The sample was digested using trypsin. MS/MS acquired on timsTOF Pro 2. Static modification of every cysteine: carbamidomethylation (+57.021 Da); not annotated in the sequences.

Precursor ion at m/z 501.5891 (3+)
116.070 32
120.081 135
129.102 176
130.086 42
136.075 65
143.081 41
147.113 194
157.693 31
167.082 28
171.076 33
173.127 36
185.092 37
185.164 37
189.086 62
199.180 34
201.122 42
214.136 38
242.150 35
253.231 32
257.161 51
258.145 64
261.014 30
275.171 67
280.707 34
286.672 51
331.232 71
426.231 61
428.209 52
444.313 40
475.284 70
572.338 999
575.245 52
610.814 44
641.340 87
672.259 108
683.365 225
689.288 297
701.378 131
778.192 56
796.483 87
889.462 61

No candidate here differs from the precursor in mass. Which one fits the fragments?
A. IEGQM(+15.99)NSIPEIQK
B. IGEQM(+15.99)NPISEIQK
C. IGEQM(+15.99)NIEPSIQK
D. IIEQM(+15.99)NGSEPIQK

C; IGEQM(+15.99)NIEPSIQK. Number of matched b and y ions: 5 for A, 5 for B, 9 for C and 3 for D.

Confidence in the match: 99%
Annotated peaks: y5 572.338; b6 689.288; y6-H2O 683.365; y1 147.113; y1-H2O 129.102; y6 701.378; b6-NH3 672.259; y4 475.284; y2 275.171; y2-NH3 258.145; int. PSIQ 426.231; b4 428.209; b5 575.245; y2-H2O 257.161; y5++ 286.672; int. SI 201.122; y1-NH3 130.086; int. PS 185.092; int. SI-CO 173.127; int. IQ 242.150; int. PS-H2O 167.082